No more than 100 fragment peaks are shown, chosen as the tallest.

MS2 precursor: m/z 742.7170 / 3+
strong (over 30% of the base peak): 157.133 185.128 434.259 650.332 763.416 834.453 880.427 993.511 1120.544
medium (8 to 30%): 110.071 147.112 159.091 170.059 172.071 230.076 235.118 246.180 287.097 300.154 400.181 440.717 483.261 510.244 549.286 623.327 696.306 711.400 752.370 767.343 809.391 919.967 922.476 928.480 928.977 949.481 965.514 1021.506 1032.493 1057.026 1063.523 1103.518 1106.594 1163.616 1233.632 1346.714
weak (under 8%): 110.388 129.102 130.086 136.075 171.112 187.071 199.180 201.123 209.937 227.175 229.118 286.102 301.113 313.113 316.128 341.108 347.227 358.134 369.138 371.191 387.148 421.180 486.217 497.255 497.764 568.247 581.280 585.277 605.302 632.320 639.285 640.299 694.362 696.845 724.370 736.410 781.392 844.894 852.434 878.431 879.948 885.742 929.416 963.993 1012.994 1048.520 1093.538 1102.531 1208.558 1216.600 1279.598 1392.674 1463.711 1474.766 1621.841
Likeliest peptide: IADAPHFQILGNDAITDSTVK [confident]
Modified residues: none; Calculated monoisotopic mass: 2225.1328 Da; Error: -1.6 ppm; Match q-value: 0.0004; Order not fixed by the main ion series: none
Peak identities: y1 = 147.112, y2 = 246.180, y3 = 347.227, y4 = 434.259, y5 = 549.286, y6 = 650.332, y7 = 763.416, y8 = 834.453, y9 = 949.481, y10 = 1063.523, y11 = 1120.544, y12 = 1233.632, y13 = 1346.714, y14 = 1474.766, y15 = 1621.841, y16++ = 879.948, y17++ = 928.480, y18++ = 963.993, y19++ = 1021.506, y20++ = 1057.026, b2 = 185.128, b3 = 300.154, b4 = 371.191, b6 = 605.302, b7 = 752.370, b8 = 880.427, b8++ = 440.717, b9 = 993.511, b9++ = 497.255, b10 = 1106.594, b11 = 1163.616, b13 = 1392.674, b13++ = 696.845, b14 = 1463.711, y1-H2O = 129.102, y1-NH3 = 130.086, y6-H2O = 632.320, y11-H2O = 1102.531, y11-NH3 = 1103.518, y12-NH3 = 1216.600, y17-NH3++ = 919.967, y19-NH3++ = 1012.994, y20-NH3++ = 1048.520, a2 = 157.133, a7 = 724.370, a8 = 852.434, a9 = 965.514, internal-LG = 171.112, internal-GN = 172.071, internal-AD = 187.071, internal-IL-CO = 199.180, internal-TV = 201.123, internal-IL = 227.175, internal-ND = 230.076, internal-PH = 235.118, internal-GND = 287.097, internal-NDA = 301.113, internal-GNDA = 358.134, internal-LGND = 400.181, internal-DAPH = 421.180, internal-PHFQ = 510.244, internal-PHFQI = 623.327, internal-PHFQIL = 736.410, imm H = 110.071, y17++ 13C = 928.977

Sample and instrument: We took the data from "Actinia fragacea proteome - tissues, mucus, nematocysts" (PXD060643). Organism(s): Actinia fragacea. Experimental condition: extract: SDT buffer protein extract, trypsin digest. The protease used was trypsin. Precursors were fragmented using HCD; instrument: Q Exactive HF.